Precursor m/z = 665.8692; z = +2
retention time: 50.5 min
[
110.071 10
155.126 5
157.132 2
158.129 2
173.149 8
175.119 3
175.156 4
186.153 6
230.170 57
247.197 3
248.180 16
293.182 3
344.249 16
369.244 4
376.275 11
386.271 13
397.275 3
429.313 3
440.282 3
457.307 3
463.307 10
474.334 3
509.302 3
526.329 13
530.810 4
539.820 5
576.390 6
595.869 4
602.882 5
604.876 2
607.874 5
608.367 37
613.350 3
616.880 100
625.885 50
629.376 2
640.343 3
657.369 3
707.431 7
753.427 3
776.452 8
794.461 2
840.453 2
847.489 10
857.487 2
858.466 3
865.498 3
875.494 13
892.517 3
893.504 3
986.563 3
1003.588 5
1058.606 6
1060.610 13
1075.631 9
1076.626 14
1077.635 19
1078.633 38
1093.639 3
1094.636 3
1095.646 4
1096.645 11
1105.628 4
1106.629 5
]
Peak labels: [(376.28, "y1+"), (463.31, "y2+"), (576.39, "y3+"), (707.43, "y4+"), (386.27, "b1+"), (457.31, "b2+"), (776.45, "y5-H3PO4+"), (847.49, "y6-H3PO4+"), (440.28, "b2-NH3+"), (526.33, "b3-H3PO4+"), (857.49, "b6-H3PO4+"), (429.31, "a2+"), (616.88, "prec-H3PO4++"), (230.17, "cleaved tag")]
Candidate sequences: {"(tmt)-RAS(ph)MLSK(tmt)": "99%"}
Formula: C48[13C]8H102N13[15N]2O17PS | Precursor error: -0.5 ppm | Intensity explained: 39% | Bond coverage: 6 of 6 | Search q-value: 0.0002 | Protein: Phospholipid-transporting ATPase VA (ATP10A, O60312) | Protein positions: 513-519 | Organism: Homo sapiens | Observed mass: 1329.724 Da | Order not fixed by the main ion series: none

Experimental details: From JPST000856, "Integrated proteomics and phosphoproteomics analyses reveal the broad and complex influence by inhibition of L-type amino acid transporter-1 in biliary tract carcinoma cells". The biological material was derived from Homo sapiens. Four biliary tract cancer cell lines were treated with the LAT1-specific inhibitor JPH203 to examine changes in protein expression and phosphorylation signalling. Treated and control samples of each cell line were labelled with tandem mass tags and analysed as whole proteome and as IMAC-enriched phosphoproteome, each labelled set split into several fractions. Experimental condition: strain: HuCCT1; material: biliary tract cancer cells; extract: IMAC phosphopeptide enrichment. Peptides were produced with trypsin as the protease. Instrument used: Q Exactive.